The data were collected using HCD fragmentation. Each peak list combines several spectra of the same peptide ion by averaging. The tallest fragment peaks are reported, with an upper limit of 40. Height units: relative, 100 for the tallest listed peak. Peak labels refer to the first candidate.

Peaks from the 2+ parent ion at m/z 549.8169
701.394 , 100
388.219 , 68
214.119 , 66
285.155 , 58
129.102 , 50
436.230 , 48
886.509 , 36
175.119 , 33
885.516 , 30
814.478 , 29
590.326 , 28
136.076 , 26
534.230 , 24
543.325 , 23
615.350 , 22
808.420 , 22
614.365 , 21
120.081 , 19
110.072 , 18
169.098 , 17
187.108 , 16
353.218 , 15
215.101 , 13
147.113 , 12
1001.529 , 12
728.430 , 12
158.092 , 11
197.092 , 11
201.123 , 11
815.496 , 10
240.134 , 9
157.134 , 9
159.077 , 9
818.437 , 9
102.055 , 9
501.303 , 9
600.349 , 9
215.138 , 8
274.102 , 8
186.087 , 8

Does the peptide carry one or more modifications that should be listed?
No modifications to list.

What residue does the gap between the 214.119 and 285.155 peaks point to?
Spacing 71.036 -> alanine (A), residue mass 71.037.

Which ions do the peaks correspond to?
102.055 y1-H2O+, 197.092 b2-NH3+, 214.119 b2+, 285.155 b3+, 543.325 y5+, 614.365 y6+, 701.394 y7+, 814.478 y8+, 885.516 y9+

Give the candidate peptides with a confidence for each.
{"VNAISAGPIRT": 0.99}

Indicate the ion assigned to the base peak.
The peak at m/z 701.394 is the ion y7+, which here means the last 7 residues (SAGPIRT), charge 1+.

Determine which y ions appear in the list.
y5, y6, y7, y8 and y9.

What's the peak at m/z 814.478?
mz=814.478; ion=y8+; description=the last 8 residues (ISAGPIRT), charge 1+